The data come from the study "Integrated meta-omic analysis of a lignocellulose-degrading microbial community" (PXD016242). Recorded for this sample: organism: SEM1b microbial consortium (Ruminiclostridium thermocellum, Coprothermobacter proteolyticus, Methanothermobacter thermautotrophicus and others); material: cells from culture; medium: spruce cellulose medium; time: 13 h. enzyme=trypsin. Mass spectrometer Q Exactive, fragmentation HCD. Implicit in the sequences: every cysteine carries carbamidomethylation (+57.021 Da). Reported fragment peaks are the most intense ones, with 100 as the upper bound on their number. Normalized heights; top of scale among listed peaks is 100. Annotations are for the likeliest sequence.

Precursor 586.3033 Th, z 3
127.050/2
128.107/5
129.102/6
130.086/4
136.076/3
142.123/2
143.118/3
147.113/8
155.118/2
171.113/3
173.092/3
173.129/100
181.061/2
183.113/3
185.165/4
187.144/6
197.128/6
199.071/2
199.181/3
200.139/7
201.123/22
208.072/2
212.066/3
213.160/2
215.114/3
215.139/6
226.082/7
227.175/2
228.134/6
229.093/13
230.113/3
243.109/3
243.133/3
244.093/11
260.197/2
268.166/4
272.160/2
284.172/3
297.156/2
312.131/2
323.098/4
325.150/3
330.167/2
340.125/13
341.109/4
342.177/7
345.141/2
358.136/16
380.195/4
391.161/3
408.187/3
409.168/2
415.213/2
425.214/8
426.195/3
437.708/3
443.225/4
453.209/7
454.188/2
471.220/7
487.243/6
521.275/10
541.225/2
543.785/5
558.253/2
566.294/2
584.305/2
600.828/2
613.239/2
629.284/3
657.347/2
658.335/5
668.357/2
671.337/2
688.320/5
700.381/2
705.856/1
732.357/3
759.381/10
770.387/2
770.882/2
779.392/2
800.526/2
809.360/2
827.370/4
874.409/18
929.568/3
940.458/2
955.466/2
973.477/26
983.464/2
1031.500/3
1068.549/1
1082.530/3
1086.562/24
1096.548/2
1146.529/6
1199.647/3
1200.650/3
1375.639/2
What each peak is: 173.129: a2, 973.477: y8, 1086.562: y9, 201.123: b2, 874.409: y7, 358.136: int(ENN), 229.093: int(NN), 340.125: int(ENN-H2O), 244.093: int(EN), 759.381: y6, 521.275: y4, 147.113: y1, 226.082: int(EN-H2O), 342.177: int(NNI), 200.139: int(NI-CO), 471.220: int(LENN), 453.209: int(VDTH), 215.139: int(TI), 129.102: y1-H2O, 487.243: y8²⁺, 197.128: int(TI-H2O), 187.144: int(TI-CO), 228.134: int(NI), 658.335: y5, 543.785: y9²⁺, 185.165: int(IV-CO), 130.086: y1-NH3, 380.195: y6²⁺, 1200.650: y10 13C, 243.133: int(LE), 426.195: b4-H2O, 1082.530: b10-NH3, 199.181: int(II-CO), 1199.647: y10, 437.708: y7²⁺, 183.113: b2-H2O, 330.167: b3, 657.347: y11²⁺, 541.225: b5-NH3, 558.253: b5, 227.175: int(II), 260.197: y2, 955.466: y8-H2O, 213.160: int(IV), 671.337: b6, 1068.549: y9-H2O, 705.856: y12-NH3²⁺
Candidate: SLENNIIVDTHCTIK
Confidence in the match: high, 99%
Calculated monoisotopic mass: 1755.8825 Da | Error: +3.1 ppm | Backbone bonds with an ion: 12 of 14 | Source protein: Adenylate kinase (adkA, O26135) | Taxon: Methanothermobacter thermautotrophicus | Measured neutral mass: 1755.888 Da | Order not fixed by the main ion series: S1-L2, C12-T13